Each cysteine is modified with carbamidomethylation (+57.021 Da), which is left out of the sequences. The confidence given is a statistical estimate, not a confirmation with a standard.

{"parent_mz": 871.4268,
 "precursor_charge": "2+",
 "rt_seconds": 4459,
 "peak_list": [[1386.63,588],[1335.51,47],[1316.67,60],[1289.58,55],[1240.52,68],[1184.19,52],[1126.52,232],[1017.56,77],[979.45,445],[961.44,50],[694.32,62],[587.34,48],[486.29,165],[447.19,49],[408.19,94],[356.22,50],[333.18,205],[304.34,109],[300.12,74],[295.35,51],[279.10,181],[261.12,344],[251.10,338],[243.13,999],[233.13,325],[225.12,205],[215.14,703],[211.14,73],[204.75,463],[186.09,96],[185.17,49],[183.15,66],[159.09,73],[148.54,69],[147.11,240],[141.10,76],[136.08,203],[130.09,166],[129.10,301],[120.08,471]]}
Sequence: ELLPYFPYRDDGEK (99%)
Modifications: none
Chemical formula: C81H116N18O25
Theoretical neutral mass: 1740.8359 Da
Mass error: +1.8 ppm
Bond coverage: 7 of 13
Precursor neutral mass: 1740.839 Da
Order not shown by the fragments: E1-L2, P7-D11, G12-E13
Labelled peaks:
mz,ion
243.13,b2
215.14,a2
1386.63,y11
120.08,imm F
979.45,y8
261.12,internal-PY
233.13,internal-PY-28
129.10,y1-18
147.11,y1
1126.52,y9
333.18,y3
225.12,b2-18
136.08,imm Y
130.09,y1-17
408.19,internal-PYF
211.14,internal-LP
183.15,internal-LP-28
1289.58,y10
356.22,b3
961.44,y8-18

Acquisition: The proteins had been digested by trypsin. These spectra were measured on Q Exactive.